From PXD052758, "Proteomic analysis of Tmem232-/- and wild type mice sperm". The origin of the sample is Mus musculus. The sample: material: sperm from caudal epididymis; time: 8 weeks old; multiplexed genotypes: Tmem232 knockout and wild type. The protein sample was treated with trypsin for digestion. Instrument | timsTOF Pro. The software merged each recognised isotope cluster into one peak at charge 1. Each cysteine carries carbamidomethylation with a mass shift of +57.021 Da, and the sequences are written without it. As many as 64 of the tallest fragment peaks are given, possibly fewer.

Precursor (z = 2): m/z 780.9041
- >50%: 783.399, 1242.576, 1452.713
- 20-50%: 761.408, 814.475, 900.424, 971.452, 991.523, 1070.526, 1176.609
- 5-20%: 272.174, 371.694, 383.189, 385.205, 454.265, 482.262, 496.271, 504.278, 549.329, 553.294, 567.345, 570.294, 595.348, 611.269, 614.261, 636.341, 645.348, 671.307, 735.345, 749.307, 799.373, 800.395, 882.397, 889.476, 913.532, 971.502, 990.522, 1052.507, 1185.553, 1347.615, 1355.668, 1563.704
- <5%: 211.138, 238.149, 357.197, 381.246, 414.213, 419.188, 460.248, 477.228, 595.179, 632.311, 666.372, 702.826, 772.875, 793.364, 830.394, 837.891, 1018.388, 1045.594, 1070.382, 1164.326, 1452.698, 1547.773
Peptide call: N[Deamidated]GVLWTQGSLETVR
Estimated confidence: fairly high
Mods: deamidation on N1; Error: -0.5 ppm; Explained intensity: 11%; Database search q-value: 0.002; Protein: Sialoadhesin (Siglec1, Q62230); Measured neutral mass: 1559.794 Da; Stretches of unproven order: N1-V3, G8-L10, E11-R14
Annotated peaks:
504.278: y4
889.476: y8
990.522: y9 +T
1176.609: y10 +W
645.348: y11++ +L
385.205: b4
800.395: b7 +WTQ
636.341: y11-H2O++